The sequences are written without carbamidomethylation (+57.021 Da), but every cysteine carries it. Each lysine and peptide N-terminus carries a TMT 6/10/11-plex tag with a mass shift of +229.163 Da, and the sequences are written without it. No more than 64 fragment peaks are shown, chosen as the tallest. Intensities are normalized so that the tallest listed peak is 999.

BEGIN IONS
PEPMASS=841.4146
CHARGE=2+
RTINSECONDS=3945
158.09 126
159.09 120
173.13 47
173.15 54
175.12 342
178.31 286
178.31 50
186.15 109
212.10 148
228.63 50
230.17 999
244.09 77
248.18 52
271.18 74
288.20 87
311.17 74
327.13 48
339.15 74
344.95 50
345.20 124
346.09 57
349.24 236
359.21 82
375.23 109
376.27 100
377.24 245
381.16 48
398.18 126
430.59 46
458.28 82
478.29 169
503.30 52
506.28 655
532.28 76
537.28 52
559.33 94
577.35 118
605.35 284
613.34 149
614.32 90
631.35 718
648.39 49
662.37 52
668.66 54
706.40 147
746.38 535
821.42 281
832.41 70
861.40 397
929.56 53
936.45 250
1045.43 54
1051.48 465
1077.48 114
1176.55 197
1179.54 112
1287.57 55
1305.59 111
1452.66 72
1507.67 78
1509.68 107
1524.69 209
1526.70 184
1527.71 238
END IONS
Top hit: FEVTDDDQQSLR, 0.99
Modifications: only the fixed ones
Chemical formula: C68[13C]4H113N18[15N]O27
Theoretical neutral mass: 1680.8158 Da
Error: -0.7 ppm
Cleavages seen: 11 of 11
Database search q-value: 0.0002
Source protein: Cadherin-17 (Cdh17, Q9R100)
Position in protein: 687-698
Termini: one end was not made by the enzyme
Order taken from the database: none
Labelled peaks: y1-NH3 = 158.09, y1 = 175.12, whole tag = 230.17, internal DQ = 244.09, y2-NH3 = 271.18, y2 = 288.20, internal DDD = 346.09, a1 = 349.24, y3 = 375.23, b1 = 377.24, a2 = 478.29, y4 = 503.30, b2 = 506.28, a3 = 577.35, b3 = 605.35, y5-H2O = 613.34, y5-NH3 = 614.32, y5 = 631.35, b4 = 706.40, y6 = 746.38, b5 = 821.42, p-H2O²⁺ = 832.41, y7 = 861.40, b6 = 936.45, b7 = 1051.48, y9 = 1077.48, y10 = 1176.55, b8 = 1179.54, y11-H2O = 1287.57, y11 = 1305.59

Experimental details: Species sampled: Mus musculus. Sample conditions: material: jejunal tissue. Protease for the digest: trypsin. The mass spectrometer used was Orbitrap Fusion Lumos, with HCD as the fragmentation method.